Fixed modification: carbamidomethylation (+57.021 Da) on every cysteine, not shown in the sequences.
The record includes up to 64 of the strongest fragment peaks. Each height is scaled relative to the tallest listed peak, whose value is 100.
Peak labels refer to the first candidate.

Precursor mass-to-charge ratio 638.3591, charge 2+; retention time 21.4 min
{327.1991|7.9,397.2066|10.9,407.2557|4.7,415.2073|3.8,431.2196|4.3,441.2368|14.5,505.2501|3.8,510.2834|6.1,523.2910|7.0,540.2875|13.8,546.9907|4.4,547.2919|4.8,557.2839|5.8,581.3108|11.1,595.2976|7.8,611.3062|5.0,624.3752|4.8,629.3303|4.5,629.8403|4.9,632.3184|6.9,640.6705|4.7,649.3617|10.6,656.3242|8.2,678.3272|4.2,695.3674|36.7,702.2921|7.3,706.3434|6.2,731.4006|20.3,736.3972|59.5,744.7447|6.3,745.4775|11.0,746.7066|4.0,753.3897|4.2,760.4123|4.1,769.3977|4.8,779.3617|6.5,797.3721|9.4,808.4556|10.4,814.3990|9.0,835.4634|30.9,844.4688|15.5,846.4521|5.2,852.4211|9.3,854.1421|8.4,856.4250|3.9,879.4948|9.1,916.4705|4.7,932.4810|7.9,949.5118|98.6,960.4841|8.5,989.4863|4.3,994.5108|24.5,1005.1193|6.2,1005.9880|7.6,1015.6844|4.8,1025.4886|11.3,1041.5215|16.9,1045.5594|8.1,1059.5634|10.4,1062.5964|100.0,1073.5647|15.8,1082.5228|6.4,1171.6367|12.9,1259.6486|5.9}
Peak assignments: 649.3617: y5, 736.3972: y6 +S, 835.4634: y7 +V, 949.5118: y8 +N, 1062.5964: y9 +I, 327.1991: b3 +NVI, 441.2368: b4 +N, 932.4810: y8-NH3, 1045.5594: y9-NH3, 523.2910: b5-NH3, 852.4211: b8-NH3, 629.8403: precursor-NH3^2+
Peptide call: NVINVSNQLFK (0.99)
Mods: none
Elemental formula: C57H94N16O17
Monoisotopic mass: 1274.6983 Da
Intensity explained: 45%
Bonds covered: 5 of 10
Protein match: Uncharacterized protein (P43SY_011226, A0AAD5Q206)
Location: 281-291
Precursor neutral mass: 1274.704 Da
Order taken from the database: N1-V2, N7-K11

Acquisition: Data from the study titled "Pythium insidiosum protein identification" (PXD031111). The origin of the sample is Pythium sp. PV So7. Sample details: strain: Pi-S; material: cell-free culture filtrate; medium: Sabouraud dextrose broth; time: 7 days; treatment: 37 °C (body temperature). Digestion was done with trypsin. Measured on Bruker Daltonics micrOTOF series.